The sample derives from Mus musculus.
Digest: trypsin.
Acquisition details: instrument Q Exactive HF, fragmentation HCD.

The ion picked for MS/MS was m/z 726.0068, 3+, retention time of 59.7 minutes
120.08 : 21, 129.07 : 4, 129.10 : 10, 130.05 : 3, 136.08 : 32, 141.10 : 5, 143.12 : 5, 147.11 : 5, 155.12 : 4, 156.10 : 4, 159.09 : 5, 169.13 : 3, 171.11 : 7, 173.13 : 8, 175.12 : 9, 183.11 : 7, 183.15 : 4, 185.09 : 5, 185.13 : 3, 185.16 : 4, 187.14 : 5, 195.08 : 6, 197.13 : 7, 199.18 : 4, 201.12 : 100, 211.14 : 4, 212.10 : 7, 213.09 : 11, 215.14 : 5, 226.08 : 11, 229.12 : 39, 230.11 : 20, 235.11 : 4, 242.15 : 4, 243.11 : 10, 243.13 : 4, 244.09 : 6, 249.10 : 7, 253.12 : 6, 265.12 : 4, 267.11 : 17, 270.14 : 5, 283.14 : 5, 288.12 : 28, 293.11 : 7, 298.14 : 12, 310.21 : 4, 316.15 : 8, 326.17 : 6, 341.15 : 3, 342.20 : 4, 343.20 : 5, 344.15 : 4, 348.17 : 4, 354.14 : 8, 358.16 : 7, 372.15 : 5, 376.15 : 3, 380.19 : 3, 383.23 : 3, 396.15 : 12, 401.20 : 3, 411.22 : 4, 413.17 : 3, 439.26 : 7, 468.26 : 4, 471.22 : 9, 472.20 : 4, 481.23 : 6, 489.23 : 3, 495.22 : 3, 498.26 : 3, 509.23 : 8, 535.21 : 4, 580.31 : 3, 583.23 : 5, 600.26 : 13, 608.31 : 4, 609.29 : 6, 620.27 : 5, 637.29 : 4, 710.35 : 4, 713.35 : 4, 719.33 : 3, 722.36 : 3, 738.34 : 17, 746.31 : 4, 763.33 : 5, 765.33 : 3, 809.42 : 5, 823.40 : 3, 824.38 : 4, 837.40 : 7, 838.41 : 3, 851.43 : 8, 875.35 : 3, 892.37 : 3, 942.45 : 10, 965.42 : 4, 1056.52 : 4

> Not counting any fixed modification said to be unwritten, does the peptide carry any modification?
No, none to report.

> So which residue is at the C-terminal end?
Serine, S.

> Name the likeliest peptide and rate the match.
{"DIENQYETQITQIEHEVS": 0.99}

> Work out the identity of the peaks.
201.12 is a2+; 229.12 is b2+; 136.08 is Y immonium; 600.26 is b5+; 396.15 is int EHE; 942.45 is y8+; 471.22 is y4+; 316.15 is y3-H2O+; 354.14 is int ENQ-H2O; 509.23 is int IEHE; 358.16 is b3+; 343.20 is int TQI; 763.33 is b6+; 583.23 is b5-NH3+; 372.15 is int ENQ; 824.38 is y7-NH3+; 472.20 is b4+; 713.35 is y6+; 535.21 is int ENQY; 892.37 is b7+; 495.22 is int EHEV; 875.35 is b7-NH3+; 380.19 is int IEH

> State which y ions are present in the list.
y4, y6 and y8.

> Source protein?
Keratin, type I cytoskeletal 9 (KRT9, P35527, Homo sapiens), residues 340 to 357.